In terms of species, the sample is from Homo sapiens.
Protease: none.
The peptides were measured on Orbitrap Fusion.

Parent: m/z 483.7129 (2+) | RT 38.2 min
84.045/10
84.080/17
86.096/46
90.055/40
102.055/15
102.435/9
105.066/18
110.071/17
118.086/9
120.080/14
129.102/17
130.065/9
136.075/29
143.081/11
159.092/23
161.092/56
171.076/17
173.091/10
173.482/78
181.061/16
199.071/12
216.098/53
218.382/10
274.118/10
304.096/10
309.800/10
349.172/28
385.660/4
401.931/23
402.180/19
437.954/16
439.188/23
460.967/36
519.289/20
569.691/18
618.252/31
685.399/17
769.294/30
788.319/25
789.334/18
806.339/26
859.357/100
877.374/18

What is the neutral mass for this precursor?
Evaluating 2 × (m/z − 1.00728) gives 965.411 Da.

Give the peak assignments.
90.055 y1 +A
161.092 y2 +A
349.172 y4 +ST
216.098 b2 +SQ
402.180 b3 +W
618.252 b5 +SE
806.339 b7 +ST
877.374 b8 +A
143.081 y2-H2O
199.071 b2-NH3
788.319 b7-H2O
859.357 b8-H2O
173.091 int TA
274.118 int WS
84.045 imm E-H2O
102.055 imm E
159.092 imm W

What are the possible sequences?
1. SQWSESTAA (prob. 98%)

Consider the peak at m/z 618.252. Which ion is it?
m/z 618.252 is identified as b5, representing the first 5 residues (SQWSE), charge 1+.

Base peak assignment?
Peak at m/z 859.357, assigned b8-H2O: the first 8 residues (SQWSESTA), charge 1+ after loss of water.

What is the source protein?
Discoidin domain-containing receptor 2 (DDR2, Q16832), residues 50 to 58.